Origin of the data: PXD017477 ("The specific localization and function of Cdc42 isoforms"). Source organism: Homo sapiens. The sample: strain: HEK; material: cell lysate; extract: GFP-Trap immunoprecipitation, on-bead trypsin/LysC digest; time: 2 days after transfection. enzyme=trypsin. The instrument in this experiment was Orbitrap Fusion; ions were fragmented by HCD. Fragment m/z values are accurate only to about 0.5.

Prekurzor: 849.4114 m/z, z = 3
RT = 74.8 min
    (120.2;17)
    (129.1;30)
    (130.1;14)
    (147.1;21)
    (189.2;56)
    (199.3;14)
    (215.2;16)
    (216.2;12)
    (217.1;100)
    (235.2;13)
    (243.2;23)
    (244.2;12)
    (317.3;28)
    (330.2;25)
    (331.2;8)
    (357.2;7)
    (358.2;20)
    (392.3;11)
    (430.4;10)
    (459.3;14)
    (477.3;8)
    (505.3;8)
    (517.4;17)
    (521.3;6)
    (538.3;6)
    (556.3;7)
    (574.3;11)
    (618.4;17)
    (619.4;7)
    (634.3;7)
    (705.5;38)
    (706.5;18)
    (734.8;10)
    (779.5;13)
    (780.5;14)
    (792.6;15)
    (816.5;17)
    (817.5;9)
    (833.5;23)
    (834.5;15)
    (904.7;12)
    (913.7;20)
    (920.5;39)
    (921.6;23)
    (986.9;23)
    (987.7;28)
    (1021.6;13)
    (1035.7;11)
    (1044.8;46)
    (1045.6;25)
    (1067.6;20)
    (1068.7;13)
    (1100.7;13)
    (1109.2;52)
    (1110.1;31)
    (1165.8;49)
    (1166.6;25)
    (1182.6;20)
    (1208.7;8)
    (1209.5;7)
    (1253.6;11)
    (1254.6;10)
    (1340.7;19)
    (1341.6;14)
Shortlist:
1) SELEDFELDKSADFSQSTSIGIK, probability 99%
Elemental formula: C110H172N26O43; Calculated monoisotopic mass: 2545.2072 Da; Error: +2.0 ppm; Cleavages seen: 19 of 22; Protein's organism: Homo sapiens
Labelled peaks:
120.2: imm(F)
129.1: y1-H2O
147.1: y1
189.2: a2
217.1: b2
243.2: y2-NH3
317.3: y3
330.2: b3
430.4: y4
459.3: b4
517.4: y5
556.3: b5-H2O
574.3: b5
618.4: y6
619.4: y6 isotope
705.5: y7
706.5: y7 isotope
734.8: y14++
792.6: y15++
816.5: y8-NH3
817.5: y8-NH3 isotope
833.5: y8
834.5: y8 isotope
904.7: y17-H2O++
913.7: y17++
920.5: y9
986.9: y18++
1044.8: y19++
1067.6: y10
1068.7: y10 isotope
1109.2: y20++
1165.8: y21++
1182.6: y11
1253.6: y12
1254.6: y12 isotope
1340.7: y13
1341.6: y13 isotope